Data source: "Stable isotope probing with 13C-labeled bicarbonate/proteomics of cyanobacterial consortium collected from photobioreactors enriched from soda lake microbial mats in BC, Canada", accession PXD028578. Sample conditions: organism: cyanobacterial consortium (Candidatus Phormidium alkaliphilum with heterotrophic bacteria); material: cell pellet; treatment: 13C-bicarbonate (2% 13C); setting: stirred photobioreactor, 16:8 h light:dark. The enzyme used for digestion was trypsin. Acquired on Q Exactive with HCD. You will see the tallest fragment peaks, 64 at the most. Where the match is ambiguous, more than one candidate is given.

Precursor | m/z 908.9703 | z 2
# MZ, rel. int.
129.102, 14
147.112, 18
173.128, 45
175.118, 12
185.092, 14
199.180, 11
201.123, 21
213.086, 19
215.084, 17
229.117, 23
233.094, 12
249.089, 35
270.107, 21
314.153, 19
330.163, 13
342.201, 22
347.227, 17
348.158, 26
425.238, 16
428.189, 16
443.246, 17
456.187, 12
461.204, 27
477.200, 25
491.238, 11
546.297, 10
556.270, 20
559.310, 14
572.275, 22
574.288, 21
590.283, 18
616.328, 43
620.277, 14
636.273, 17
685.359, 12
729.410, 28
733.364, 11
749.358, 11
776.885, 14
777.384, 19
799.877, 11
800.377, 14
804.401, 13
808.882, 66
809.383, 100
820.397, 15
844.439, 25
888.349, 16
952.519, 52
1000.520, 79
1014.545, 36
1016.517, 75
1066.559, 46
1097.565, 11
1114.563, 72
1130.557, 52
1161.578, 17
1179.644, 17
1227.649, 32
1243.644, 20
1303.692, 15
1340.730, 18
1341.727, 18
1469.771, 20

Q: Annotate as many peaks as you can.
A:
mz,ion
175.118,y1
491.238,y4
620.277,y5
733.364,y6
804.401,y7
1000.520,y9
1114.563,y10
1227.649,y11
1340.730,y12
1469.771,y13
249.089,b2
348.158,b3
477.200,b4
590.283,b5
185.092,b2-64
572.275,b5-18
685.359,b6-18
800.377,b7-17
1066.559,b10-18
1179.644,b11-18
330.163,internal TVE
342.201,internal VEL
443.246,internal TVEL
1341.727,y12 iso1

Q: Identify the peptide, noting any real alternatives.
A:
1. M(+15.99)TVELINPVAIEQGMR (99%)

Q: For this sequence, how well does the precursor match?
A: The calculated value is m/z 908.9684, and the resulting error is +2.1 ppm.

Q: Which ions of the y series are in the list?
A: y1, y4, y5, y6, y7, y9, y10, y11, y12 and y13.

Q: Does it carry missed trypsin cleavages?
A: Count: 0.